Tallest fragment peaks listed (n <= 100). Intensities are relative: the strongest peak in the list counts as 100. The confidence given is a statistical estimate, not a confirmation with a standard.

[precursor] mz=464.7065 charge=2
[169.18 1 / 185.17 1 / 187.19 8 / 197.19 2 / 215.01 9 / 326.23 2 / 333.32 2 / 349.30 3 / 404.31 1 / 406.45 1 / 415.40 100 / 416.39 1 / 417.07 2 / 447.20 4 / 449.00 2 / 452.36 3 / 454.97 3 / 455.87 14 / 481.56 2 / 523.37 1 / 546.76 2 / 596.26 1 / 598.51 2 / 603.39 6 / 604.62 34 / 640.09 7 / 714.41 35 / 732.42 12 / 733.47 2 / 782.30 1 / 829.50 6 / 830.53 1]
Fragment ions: a2 187.19, b2 215.01, y3 349.30, b4 417.07, parent-H2O²⁺ 455.87, y6 714.41
Likeliest peptide: DVSDYAMK
Confidence: good
Modifications: none
Intensity explained: 26%
Cleavages seen: 3 of 7
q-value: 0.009

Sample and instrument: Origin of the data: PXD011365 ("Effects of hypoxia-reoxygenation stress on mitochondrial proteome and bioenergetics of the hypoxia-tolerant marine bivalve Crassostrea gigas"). Sample origin: Magallana gigas. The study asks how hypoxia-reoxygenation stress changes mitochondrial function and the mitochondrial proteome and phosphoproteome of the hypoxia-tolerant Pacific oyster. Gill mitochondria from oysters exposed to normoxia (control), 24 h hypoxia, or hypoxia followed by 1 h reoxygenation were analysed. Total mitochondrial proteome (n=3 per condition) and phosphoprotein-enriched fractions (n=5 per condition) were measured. Conditions of this sample: material: gill mitochondria. The peptides come from proteins digested with trypsin. The peptide ions were fragmented by CID. Expect fragment mass errors of up to 0.5 m/z.